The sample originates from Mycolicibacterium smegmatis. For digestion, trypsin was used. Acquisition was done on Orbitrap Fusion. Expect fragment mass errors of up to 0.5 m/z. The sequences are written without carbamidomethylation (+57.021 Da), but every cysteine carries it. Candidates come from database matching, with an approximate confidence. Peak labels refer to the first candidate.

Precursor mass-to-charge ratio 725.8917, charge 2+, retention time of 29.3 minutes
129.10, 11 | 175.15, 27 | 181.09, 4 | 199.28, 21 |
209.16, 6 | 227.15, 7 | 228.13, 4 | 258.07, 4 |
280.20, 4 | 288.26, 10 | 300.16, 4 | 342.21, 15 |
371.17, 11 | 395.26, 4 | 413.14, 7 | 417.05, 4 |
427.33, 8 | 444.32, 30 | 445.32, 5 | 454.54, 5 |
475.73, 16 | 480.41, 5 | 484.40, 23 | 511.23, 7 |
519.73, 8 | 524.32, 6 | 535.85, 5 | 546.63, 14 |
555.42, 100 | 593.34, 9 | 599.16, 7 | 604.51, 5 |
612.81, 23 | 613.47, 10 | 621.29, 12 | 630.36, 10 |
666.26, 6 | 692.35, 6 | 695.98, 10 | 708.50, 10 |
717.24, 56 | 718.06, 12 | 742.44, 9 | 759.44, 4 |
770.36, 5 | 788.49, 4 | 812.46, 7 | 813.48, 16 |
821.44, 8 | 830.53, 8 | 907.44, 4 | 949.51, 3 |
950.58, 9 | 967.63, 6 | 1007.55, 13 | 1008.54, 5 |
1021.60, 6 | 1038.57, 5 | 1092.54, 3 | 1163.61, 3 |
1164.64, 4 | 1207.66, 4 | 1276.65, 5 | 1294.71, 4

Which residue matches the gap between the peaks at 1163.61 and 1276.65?
The step is 113.04; leucine or isoleucine (L/I) has residue mass 113.08 and matches it.

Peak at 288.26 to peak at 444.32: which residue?
The gap amounts to 156.06; the matching residue is arginine (R) at residue mass 156.10.

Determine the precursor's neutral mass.
1449.769 Da [(m/z − 1.00728) × 2].

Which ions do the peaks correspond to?
175.15 is y1; 288.26 is y2; 444.32 is y3; 630.36 is y5; 759.44 is y6; 830.53 is y7; 967.63 is y8; 1038.57 is y9; 519.73 is y9^2; 555.42 is y10^2; 612.81 is y11^2; 227.15 is b2; 342.21 is b3; 413.14 is b4; 621.29 is b6; 692.35 is b7; 821.44 is b8; 1007.55 is b10; 1163.61 is b11; 1276.65 is b12; 427.33 is y3-NH3; 742.44 is y6-NH3; 812.46 is y7-H2O; 813.48 is y7-NH3; 949.51 is y8-H2O; 950.58 is y8-NH3; 1021.60 is y9-NH3; 1092.54 is y10-NH3; 1207.66 is y11-NH3; 209.16 is b2-H2O; 395.26 is b4-H2O; 199.28 is a2; 593.34 is a6; 484.40 is b5 or y8^2; 717.24 is precursor-H2O^2; 445.32 is y3 iso1; 1008.54 is b10 iso1

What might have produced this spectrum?
- LIDAAHAEADRLR	0.99